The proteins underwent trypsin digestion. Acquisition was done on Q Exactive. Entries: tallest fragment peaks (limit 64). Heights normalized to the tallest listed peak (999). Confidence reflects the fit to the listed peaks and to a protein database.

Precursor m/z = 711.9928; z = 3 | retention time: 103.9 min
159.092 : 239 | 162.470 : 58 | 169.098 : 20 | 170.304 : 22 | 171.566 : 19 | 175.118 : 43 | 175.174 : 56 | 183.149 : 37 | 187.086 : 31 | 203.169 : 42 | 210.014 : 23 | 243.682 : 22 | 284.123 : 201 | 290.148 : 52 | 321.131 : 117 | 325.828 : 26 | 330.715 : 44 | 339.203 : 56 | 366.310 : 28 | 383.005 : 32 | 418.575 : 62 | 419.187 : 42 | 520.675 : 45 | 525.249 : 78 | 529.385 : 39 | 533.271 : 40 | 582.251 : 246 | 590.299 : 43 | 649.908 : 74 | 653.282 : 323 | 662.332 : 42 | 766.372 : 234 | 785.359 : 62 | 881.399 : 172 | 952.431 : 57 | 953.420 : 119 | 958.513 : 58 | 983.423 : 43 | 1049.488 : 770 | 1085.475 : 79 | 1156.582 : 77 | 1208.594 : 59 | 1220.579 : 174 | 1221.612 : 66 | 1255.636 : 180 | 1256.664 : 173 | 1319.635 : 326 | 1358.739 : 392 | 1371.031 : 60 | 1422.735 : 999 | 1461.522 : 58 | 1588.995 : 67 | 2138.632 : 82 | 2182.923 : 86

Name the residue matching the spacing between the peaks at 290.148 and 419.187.
The residue matching the gap of 129.039 is glutamate (E), residue mass 129.043.

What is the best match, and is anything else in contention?
* GGWPLQQC[Carbamidomethyl]SAPADLAYEDR - 99%

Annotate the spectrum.
175.118 -> y1; 290.148 -> y2; 419.187 -> y3; 582.251 -> y4; 653.282 -> y5; 766.372 -> y6; 881.399 -> y7; 952.431 -> y8; 1049.488 -> y9; 525.249 -> y9^2; 1085.475 -> b10; 284.123 -> int. PAD; 339.203 -> int. PLQ; 159.092 -> imm W

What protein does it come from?
Protein phosphatase 1E (ppm1e, A0A6P6Q7W3, Carassius auratus), residues 449 to 467.